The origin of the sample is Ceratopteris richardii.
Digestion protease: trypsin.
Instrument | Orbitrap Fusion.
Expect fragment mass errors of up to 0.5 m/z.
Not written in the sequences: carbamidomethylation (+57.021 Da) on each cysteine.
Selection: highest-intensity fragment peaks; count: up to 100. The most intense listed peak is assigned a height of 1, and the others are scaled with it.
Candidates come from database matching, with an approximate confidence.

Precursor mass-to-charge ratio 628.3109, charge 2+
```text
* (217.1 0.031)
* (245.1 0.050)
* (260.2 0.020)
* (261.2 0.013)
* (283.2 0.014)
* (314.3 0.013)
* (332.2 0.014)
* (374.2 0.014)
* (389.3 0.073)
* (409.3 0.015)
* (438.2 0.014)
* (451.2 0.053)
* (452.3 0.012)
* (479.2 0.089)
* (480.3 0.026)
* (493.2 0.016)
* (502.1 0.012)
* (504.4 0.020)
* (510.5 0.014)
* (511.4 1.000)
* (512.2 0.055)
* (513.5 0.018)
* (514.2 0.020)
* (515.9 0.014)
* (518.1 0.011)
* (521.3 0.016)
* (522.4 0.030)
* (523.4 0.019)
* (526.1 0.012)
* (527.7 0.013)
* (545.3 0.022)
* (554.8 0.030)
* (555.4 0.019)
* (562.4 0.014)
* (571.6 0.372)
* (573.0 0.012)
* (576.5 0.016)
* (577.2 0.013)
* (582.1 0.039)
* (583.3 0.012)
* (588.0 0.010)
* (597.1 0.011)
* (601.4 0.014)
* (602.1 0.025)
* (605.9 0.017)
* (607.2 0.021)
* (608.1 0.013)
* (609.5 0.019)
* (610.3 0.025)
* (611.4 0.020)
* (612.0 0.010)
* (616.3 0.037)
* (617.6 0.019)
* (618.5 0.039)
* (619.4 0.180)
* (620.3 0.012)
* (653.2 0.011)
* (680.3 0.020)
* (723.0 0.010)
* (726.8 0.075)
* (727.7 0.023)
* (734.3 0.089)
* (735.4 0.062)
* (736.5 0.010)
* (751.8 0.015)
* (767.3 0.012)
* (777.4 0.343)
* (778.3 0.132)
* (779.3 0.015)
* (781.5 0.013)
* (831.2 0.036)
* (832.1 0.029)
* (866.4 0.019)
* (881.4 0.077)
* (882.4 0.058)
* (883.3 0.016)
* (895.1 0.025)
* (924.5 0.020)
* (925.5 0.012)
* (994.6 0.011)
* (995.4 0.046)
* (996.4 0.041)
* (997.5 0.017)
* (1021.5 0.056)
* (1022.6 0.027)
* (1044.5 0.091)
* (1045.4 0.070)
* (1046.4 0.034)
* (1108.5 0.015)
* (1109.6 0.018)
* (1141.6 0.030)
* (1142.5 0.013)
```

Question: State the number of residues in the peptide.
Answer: The peptide has 11 residues.

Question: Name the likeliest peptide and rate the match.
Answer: FSPFPSALM[+15.9949]SR [99%]

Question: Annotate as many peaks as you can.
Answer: b2-H2O (217.1), y2-NH3 (245.1), y7²⁺ (389.3), a4 (451.2), b4 (479.2), b4 isotope (480.3), y9²⁺ (511.4), y4 (522.4), y10²⁺ (554.8), prec-H2O²⁺ (619.4), y6 (680.3), b7 (734.3), y7 (777.4), y7 isotope (778.3), y9 (1021.5), y9 isotope (1022.6)

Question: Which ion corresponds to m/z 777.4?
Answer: m/z 777.4, ion y7, the last 7 residues (PSALMSR), charge 1+.

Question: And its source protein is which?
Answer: Ferredoxin--nitrite reductase, chloroplastic (KP509_19G051000, A0A8T2SM98), residues 499 to 509.

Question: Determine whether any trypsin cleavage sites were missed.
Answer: Zero.